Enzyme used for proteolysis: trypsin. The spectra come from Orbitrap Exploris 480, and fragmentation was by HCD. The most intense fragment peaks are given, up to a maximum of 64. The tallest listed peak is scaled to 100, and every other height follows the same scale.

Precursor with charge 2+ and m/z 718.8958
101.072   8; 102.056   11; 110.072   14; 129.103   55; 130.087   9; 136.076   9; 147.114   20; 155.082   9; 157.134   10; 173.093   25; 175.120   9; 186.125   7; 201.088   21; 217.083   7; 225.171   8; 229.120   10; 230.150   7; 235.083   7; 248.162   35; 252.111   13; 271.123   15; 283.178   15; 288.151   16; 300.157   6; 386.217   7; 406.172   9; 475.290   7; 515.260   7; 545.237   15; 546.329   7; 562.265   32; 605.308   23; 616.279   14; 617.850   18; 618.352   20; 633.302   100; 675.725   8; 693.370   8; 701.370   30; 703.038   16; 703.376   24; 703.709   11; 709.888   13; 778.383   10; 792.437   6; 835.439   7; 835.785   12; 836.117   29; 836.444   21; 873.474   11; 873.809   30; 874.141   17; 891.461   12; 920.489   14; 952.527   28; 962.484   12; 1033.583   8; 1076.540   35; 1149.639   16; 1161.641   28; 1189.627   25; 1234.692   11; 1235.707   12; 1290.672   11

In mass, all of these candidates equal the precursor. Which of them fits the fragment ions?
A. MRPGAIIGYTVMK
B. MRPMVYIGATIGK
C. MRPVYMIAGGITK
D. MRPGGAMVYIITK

MRPVYMIAGGITK, candidate C. Matched b and y ions per candidate: 4 for A, 7 for B, 12 for C and 7 for D.

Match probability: 0.99
Annotation: y1-H2O (129.10); y1-NH3 (130.09); imm. Y (136.08); y1 (147.11); y2-H2O (230.15); y2 (248.16); b2-NH3 (271.12); b2 (288.15); y5 (475.29); y6 (546.33); p-H2O++ (709.89); b6 (778.38); b7 (891.46); b8 (962.48); b10 (1076.54); y11 (1149.64); b11 (1189.63); b12 (1290.67)
Probably co-isolated: AETDVVTISHHHFDHDAVQVLPGKPQVIEGPGR [z=5] - y1 (175.12); b2 (201.09); y4 (386.22); y5 (515.26); y9 (952.53); y12 (1234.69)